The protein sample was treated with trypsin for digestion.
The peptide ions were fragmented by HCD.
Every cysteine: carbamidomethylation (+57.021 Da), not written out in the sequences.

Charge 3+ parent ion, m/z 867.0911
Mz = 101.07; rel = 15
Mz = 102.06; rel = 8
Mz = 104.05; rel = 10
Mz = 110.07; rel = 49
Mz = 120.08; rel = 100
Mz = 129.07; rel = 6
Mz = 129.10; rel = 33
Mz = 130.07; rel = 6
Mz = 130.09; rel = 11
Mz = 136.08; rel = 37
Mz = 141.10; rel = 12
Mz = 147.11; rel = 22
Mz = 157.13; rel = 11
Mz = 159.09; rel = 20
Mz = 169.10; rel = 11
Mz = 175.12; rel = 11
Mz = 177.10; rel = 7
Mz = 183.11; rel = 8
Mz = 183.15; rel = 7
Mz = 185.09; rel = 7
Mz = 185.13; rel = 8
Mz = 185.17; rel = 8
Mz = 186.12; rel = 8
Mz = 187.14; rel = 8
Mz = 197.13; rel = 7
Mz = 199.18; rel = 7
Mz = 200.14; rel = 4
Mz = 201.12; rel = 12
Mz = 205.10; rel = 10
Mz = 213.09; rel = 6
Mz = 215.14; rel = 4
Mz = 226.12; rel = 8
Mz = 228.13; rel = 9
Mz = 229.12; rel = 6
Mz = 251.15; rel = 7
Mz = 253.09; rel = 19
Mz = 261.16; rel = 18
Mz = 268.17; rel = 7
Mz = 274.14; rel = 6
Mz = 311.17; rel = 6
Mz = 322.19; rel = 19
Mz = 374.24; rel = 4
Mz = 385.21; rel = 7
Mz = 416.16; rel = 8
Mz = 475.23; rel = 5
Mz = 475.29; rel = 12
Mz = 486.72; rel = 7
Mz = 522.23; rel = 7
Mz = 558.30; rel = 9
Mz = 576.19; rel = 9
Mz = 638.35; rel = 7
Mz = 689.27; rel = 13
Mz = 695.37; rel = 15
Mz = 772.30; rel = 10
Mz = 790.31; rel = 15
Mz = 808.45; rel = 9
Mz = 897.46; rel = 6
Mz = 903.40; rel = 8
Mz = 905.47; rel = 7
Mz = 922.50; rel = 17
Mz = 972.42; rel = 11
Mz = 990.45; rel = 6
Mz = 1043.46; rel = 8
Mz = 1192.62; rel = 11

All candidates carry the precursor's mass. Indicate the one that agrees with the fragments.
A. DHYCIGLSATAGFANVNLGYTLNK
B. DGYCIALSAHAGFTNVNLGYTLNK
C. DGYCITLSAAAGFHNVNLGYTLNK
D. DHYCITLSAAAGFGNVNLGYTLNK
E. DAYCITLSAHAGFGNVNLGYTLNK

Choose D, DHYCITLSAAAGFGNVNLGYTLNK.

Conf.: 99%
Fragment annotation: 101.07 is int AG-CO, 110.07 is H immonium, 120.08 is F immonium, 129.07 is int AG, 129.10 is y1-H2O, 130.09 is y1-NH3, 136.08 is Y immonium, 147.11 is y1, 177.10 is int GF-CO, 183.11 is int LS-H2O, 187.14 is int IT-CO, 197.13 is int IT-H2O, 200.14 is int NL-CO, 201.12 is int LS, 205.10 is int GF, 215.14 is int IT, 228.13 is int NL, 253.09 is b2, 261.16 is y2, 311.17 is y5-NH3²⁺, 374.24 is y3, 416.16 is b3, 475.29 is y4, 486.72 is b8-H2O²⁺, 522.23 is b9-H2O²⁺, 576.19 is b4, 638.35 is y5, 689.27 is b5, 695.37 is y6, 772.30 is b6-H2O, 790.31 is b6, 808.45 is y7, 903.40 is b7, 905.47 is y18²⁺, 922.50 is y8, 972.42 is b8-H2O, 990.45 is b8, 1043.46 is b9-H2O, 1192.62 is y11